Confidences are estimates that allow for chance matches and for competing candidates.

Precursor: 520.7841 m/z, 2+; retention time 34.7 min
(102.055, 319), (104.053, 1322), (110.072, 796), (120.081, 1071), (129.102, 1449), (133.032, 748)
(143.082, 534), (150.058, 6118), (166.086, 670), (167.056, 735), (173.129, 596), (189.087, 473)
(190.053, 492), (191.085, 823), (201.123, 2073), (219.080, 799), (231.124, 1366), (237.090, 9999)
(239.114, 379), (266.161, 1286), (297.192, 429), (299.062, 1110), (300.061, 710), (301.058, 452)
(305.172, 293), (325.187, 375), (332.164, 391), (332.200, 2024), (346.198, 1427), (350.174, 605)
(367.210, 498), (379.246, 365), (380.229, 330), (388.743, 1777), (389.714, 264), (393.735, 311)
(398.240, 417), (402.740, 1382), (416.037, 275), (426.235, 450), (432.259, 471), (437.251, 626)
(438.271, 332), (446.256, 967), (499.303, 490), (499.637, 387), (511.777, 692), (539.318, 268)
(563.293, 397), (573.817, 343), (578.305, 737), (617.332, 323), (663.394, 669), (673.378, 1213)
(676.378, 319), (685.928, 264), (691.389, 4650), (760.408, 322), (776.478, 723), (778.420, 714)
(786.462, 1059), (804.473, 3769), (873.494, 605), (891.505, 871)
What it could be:
1. KHTGPGLLSM [possible]
2. KHTGPGILSM [possible]
Neutral mass: 1039.554 Da
Interpreted peaks (best match): {"imm M": 104.053, "imm H": 110.072, "y1": 150.058, "internal LS-CO": 173.129, "internal LS": 201.123, "y2-H2O": 219.080, "y2": 237.090, "internal HT": 239.114, "b2": 266.161, "internal GPGL": 325.187, "y3-H2O": 332.164, "b7++": 346.198, "y3": 350.174, "b3": 367.210, "b8-H2O++": 393.735, "b8++": 402.740, "b9-H2O++": 437.251, "b9++": 446.256, "p-H2O++": 511.777, "b6": 578.305, "y6": 617.332, "a7": 663.394, "b7-H2O": 673.378, "b7": 691.389, "a8": 776.478, "b8-H2O": 786.462, "b8": 804.473, "b9-H2O": 873.494, "b9": 891.505}

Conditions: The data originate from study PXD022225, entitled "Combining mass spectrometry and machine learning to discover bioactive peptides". Derived from Mus musculus. Recorded for this sample: material: brain; strain: C57BL/KS; genotype: Lepr db/+; health: lean control; time: age 15 weeks. Data were acquired on peptides that had not been treated with a protease. Fragmentation was carried out by HCD.